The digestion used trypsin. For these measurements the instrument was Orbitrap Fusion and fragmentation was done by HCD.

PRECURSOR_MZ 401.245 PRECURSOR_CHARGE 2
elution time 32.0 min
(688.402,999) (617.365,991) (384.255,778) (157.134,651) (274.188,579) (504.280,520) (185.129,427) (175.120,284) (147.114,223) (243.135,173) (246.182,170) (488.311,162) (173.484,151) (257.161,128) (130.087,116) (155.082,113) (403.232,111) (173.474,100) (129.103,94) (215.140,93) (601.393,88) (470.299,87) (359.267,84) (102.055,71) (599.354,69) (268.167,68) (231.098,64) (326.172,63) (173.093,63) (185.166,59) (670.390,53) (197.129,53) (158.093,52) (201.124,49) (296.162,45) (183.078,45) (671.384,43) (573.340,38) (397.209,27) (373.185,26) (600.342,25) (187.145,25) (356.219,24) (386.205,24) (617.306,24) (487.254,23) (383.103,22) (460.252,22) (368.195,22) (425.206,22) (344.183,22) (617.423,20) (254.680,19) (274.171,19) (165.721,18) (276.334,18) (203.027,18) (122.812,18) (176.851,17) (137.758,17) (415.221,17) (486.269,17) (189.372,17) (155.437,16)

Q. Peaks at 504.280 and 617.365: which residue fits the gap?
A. Difference 113.085, in line with leucine or isoleucine (L/I) (residue mass 113.084).

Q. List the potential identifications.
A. {"IALTEVR": 0.99}

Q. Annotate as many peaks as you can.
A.
175.120	y1
274.188	y2
403.232	y3
504.280	y4
617.365	y5
688.402	y6
185.129	b2
158.093	y1-NH3
257.161	y2-NH3
386.205	y3-NH3
486.269	y4-H2O
487.254	y4-NH3
599.354	y5-H2O
600.342	y5-NH3
670.390	y6-H2O
157.134	a2
187.145	LT-CO internal
197.129	LT-H2O internal
215.140	LT internal
231.098	TE internal
326.172	LTE-H2O internal
344.183	LTE internal
415.221	ALTE internal
102.055	imm(E)

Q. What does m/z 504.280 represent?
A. It is y4 at m/z 504.280: the last 4 residues (TEVR), charge 1+.

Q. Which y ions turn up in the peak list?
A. y1, y2, y3, y4, y5 and y6.

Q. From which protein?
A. Protein DVU_0532 (DVU_0532, P33392), residues 134 to 140.